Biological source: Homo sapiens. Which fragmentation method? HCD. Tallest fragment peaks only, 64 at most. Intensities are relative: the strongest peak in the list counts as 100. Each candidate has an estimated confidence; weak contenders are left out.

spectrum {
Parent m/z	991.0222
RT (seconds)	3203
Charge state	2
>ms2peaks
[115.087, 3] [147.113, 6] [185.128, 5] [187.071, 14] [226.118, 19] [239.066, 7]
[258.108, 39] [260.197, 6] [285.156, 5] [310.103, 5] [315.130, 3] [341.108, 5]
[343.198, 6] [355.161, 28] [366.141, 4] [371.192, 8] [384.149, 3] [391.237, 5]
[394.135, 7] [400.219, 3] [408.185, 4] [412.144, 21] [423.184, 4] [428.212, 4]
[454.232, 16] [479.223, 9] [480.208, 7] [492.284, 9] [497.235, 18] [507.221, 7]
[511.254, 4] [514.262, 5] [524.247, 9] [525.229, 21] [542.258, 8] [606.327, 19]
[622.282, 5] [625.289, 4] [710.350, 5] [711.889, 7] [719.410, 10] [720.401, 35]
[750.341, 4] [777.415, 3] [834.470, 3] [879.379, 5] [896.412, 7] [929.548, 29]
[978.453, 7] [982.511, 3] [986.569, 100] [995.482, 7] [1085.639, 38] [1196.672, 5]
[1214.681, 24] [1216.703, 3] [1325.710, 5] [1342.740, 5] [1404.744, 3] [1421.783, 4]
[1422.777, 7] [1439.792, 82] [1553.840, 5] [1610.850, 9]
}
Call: GEALGNPQEVGPLLNTMIK
Conf.: near certain
Modified residues: none | Chemical formula: C86H145N23O28S | Calculated monoisotopic mass: 1980.0350 Da | Share of listed intensity explained: 84% | Cleavages seen: 16 of 18 | Protein: Hypoxia-inducible factor 1-alpha inhibitor (HIF1AN, Q9NWT6) | Protein's organism: Homo sapiens
Matched peaks: 986.569: y9 | 1439.792: y13 | 258.108: b3 | 1085.639: y10 | 720.401: y13²⁺ | 929.548: y8 | 355.161: int. PQE | 1214.681: y11 | 525.229: b6-NH3 | 606.327: y5 | 226.118: int. PQ | 454.232: int. PQEV | 187.071: b2 | 719.410: y6 | 492.284: y4 | 1610.850: y15 | 524.247: b6-H2O | 542.258: b6 | 371.192: b4 | 995.482: b10 | 896.412: b9 | 978.453: b10-NH3 | 711.889: y13-NH3²⁺ | 1422.777: y13-NH3 | 343.198: a4 | 260.197: y2 | 147.113: y1 | 1342.740: y12 | 391.237: y3 | 285.156: int. LGN | 1196.672: y11-H2O | 514.262: a6 | 622.282: b7-NH3 | 879.379: b9-NH3 | 185.128: int. AL | 1325.710: y12-NH3 | 1553.840: y14 | 750.341: b8-NH3 | 511.254: int. PQEVG | 1421.783: y13-H2O | 428.212: b5 | 777.415: y14²⁺ | 982.511: parent-NH3²⁺ | 400.219: a5